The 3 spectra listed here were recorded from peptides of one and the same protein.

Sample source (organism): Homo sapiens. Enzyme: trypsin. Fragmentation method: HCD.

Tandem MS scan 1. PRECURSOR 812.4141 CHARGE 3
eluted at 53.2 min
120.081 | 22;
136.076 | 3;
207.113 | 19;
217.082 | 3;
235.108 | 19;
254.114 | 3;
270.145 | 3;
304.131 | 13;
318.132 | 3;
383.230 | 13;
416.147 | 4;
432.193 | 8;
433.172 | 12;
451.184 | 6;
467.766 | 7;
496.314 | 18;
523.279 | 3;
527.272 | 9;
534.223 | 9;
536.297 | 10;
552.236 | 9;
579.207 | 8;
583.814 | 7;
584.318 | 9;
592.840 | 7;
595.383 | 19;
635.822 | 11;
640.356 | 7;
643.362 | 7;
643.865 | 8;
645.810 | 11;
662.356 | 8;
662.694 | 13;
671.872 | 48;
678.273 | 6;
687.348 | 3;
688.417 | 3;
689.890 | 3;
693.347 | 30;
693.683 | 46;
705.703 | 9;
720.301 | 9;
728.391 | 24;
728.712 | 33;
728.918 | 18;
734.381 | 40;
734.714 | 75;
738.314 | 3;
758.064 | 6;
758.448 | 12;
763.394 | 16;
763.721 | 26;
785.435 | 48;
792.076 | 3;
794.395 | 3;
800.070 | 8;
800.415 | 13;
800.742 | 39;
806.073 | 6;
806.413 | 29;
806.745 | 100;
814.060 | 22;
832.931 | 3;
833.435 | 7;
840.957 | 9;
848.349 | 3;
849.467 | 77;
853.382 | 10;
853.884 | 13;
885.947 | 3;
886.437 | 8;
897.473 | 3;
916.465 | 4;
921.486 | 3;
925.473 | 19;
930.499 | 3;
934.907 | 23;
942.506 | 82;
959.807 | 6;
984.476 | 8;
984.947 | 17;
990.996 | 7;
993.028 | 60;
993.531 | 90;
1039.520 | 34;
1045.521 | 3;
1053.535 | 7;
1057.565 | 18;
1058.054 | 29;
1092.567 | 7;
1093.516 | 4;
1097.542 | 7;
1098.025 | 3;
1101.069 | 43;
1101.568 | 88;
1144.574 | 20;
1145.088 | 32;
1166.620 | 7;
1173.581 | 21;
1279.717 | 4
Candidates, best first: {"FSSETWQNLGTLHRLAQAGYR": 0.99}
Labelled peaks: 120.081 (F immonium), 136.076 (Y immonium), 207.113 (a2), 217.082 (internal-SE), 235.108 (b2), 304.131 (b3-H2O), 318.132 (internal-SET), 433.172 (b4-H2O), 451.184 (b4), 467.766 (y8++), 534.223 (b5-H2O), 536.297 (y9++), 552.236 (b5), 584.318 (y10-NH3++), 592.840 (y10++), 643.362 (y11++), 643.865 (y11++ iso1), 671.872 (y12++), 720.301 (b6-H2O), 734.381 (y19+++), 734.714 (y19+++ iso1), 738.314 (b6), 763.394 (y20+++), 785.435 (y14++), 806.413 (p-H2O+++), 806.745 (p-NH3+++), 840.957 (y15-NH3++), 849.467 (y15++), 885.947 (b15++), 942.506 (y16++), 993.028 (y17++), 993.531 (y17++ iso1), 1057.565 (y18++), 1092.567 (y19-NH3++), 1101.069 (y19++), 1101.568 (y19++ iso1), 1144.574 (y20++)

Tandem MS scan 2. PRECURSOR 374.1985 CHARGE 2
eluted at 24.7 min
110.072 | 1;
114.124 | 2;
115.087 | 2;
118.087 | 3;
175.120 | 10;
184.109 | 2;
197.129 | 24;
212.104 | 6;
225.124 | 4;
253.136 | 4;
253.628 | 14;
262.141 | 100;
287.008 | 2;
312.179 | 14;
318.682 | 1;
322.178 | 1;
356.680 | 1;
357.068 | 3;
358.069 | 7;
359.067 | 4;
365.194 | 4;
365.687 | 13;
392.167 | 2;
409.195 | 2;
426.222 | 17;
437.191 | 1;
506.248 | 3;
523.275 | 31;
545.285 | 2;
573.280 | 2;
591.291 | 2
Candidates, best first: {"[Gln->pyro-Glu]-QLPNHR": 0.99}
Labelled peaks: 110.072 (H immonium), 175.120 (y1), 184.109 (internal-PN-CO), 197.129 (a2), 212.104 (internal-PN), 225.124 (b2), 253.628 (y4-NH3++), 262.141 (y4++), 312.179 (y2), 318.682 (y5++), 322.178 (b3), 365.194 (p-H2O++), 365.687 (p-NH3++), 409.195 (y3-NH3), 426.222 (y3), 506.248 (y4-NH3), 523.275 (y4), 545.285 (a5), 573.280 (b5)

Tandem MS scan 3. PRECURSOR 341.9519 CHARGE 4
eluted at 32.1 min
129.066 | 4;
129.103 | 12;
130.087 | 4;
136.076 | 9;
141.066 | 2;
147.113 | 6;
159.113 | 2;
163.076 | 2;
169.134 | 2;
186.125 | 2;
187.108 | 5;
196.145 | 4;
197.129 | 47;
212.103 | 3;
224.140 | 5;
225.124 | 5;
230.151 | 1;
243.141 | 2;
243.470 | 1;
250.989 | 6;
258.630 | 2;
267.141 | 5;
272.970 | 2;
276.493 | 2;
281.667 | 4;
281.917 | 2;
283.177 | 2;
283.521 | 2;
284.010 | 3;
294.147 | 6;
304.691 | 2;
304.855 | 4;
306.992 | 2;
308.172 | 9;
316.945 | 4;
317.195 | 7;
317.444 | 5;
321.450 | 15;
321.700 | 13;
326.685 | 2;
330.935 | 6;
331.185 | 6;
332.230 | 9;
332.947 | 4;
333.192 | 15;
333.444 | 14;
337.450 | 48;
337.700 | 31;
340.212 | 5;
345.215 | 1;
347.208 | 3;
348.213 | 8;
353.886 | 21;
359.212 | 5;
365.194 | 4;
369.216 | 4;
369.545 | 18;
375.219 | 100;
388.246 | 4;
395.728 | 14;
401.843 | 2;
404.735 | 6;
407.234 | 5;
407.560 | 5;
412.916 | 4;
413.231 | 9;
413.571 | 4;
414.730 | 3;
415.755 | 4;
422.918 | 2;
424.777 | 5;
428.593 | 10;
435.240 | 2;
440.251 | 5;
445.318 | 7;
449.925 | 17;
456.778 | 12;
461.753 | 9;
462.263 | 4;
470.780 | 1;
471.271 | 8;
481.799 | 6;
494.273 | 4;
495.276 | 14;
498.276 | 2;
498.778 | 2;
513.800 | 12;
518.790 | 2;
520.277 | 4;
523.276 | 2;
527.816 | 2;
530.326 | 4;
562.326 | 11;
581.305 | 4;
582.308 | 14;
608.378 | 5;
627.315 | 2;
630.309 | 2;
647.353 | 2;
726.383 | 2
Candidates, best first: {"QLPNHRVLIM[Oxidation]K": 0.99}
Labelled peaks: 129.103 (y1-H2O), 130.087 (y1-NH3), 147.113 (y1), 224.140 (b2-H2O), 225.124 (b2-NH3), 230.151 (y2-CH4SO), 281.667 (y9++++), 281.917 (y9++++ iso1), 294.147 (y2), 304.855 (y7+++), 337.450 (p-H2O++++), 337.700 (p-NH3++++), 365.194 (b6-NH3++), 375.219 (y9+++), 388.246 (y6++), 407.234 (y3), 412.916 (y10+++), 414.730 (b7-NH3++), 424.777 (y7-CH4SO++), 435.240 (b4-H2O), 456.778 (y7++), 470.780 (b8-H2O++), 471.271 (b8-NH3++), 481.799 (y8-CH4SO++), 513.800 (y8++), 527.816 (b9-NH3++), 530.326 (y9-CH4SO++), 562.326 (y9++)

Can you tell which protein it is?
Putative protein-lysine deacylase ABHD14B (ABHD14B, Q96IU4).

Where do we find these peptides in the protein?
FSSETWQNLGTLHRLAQAGYR (43-63), QLPNHR (174-179), QLPNHRVLIMK (174-184).

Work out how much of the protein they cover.
Coverage = 32/210 residues = 15%.